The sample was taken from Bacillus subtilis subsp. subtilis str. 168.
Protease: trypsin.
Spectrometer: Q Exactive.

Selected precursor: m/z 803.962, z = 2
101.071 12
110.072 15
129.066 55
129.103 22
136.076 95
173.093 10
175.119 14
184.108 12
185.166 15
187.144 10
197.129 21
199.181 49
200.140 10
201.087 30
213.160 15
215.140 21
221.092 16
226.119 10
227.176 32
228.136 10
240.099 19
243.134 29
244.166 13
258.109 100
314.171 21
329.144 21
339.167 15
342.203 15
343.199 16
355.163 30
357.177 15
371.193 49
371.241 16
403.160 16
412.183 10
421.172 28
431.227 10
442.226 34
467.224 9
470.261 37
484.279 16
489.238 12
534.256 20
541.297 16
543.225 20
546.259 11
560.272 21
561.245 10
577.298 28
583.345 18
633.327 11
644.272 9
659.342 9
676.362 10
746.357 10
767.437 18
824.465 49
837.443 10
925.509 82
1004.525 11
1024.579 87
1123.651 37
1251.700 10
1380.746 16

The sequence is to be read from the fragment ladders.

The precursor at m/z 803.962, charge 2+, has a neutral mass of 1605.909 Da.

We read the y series from the C-terminus, starting from water plus a proton (19.018):
y1 175.119: +156.101 = R
y3 371.241: +196.122 = a gap that fits P + V (order open)
y ion 767.437: +396.196 = an open gap
y ion 824.465: +57.028 = G
y ion 925.509: +101.044 = T
y ion 1024.579: +99.070 = V
y ion 1123.651: +99.072 = V
y ion 1251.700: +128.049 = Q
y ion 1380.746: +129.046 = E
Step from the last y ion to MH+: 226.17 = maybe L/I + L/I

b ladder from the N-terminus, baseline proton = 1.007:
b2 227.176: +226.169 = maybe L/I + L/I
b4 484.279: +257.103 = a gap that fits A + W, or E + Q (order open)
b5 583.345: +99.066 = V

Sequence with mass gaps: [226.169 Da]EQVVTG[396.196 Da][196.122 Da]R.

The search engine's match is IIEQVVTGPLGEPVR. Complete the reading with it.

The gap of 226.169 is II, calculated 226.168.
The gap of 396.196 is PLGE, calculated 396.201.
The gap of 196.122 is PV, calculated 196.121.
The peptide's calculated mass is 1605.909 Da.

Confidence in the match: confident
Marked peaks: Q immonium = 101.071, y1 = 175.119, a2 = 199.181, b2 = 227.176, internal EQV-H2O = 339.167, internal EQV = 357.177, internal IEQ = 371.193, y3 = 371.241, internal IEQV = 470.261, b4 = 484.279, b5 = 583.345, y7 = 767.437, y8 = 824.465, y9 = 925.509, y10 = 1024.579, y11 = 1123.651, y12 = 1251.700, y13 = 1380.746